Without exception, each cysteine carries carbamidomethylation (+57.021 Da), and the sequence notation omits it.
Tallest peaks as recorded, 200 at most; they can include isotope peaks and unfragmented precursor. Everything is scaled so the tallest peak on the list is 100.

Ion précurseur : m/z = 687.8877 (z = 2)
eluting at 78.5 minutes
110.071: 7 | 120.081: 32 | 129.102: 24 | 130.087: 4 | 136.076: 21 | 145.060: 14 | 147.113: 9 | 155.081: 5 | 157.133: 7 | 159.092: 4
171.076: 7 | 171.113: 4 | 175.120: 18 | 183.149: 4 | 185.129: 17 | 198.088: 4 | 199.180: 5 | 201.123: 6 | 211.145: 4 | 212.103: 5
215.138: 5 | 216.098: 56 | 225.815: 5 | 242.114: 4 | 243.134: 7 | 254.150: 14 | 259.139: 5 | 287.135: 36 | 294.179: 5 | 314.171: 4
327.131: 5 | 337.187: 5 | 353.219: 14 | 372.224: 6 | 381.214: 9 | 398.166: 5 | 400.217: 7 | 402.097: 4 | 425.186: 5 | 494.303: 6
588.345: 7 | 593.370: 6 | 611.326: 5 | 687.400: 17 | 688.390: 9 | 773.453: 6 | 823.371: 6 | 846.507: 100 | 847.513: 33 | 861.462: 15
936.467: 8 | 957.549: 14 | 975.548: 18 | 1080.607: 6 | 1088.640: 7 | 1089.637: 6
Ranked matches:
#1 SGAALEPGVVLSFK | 99%
Formula: C63H103N15O19
Theoretical neutral mass: 1373.7555 Da
Precursor error: +3.9 ppm
Share of listed intensity explained: 72%
Bond coverage: 10 of 13
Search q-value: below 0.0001
Order taken from the database: S1-G2, P7-V9
Peak assignments: 120.08 = F immonium, 129.10 = y1-H2O, 130.09 = y1-NH3, 145.06 = b2, 147.11 = y1, 155.08 = PG internal, 157.13 = AL-CO internal, 185.13 = AL internal, 198.09 = b3-H2O, 201.12 = LS internal, 215.14 = LE-CO internal, 216.10 = b3, 243.13 = LE internal, 254.15 = PGV internal, 259.14 = a4, 287.14 = b4, 294.18 = y2, 314.17 = ALE internal, 353.22 = PGVV internal, 372.22 = a5, 381.21 = y3, 400.22 = b5, 494.30 = y4, 593.37 = y5, 846.51 = y8, 847.51 = y8 iso1, 957.55 = y9-H2O, 975.55 = y9, 1088.64 = y10, 1089.64 = y10 iso1

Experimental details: The sample was obtained from Solanum lycopersicum. Proteolysis: trypsin. Recorded on Q Exactive.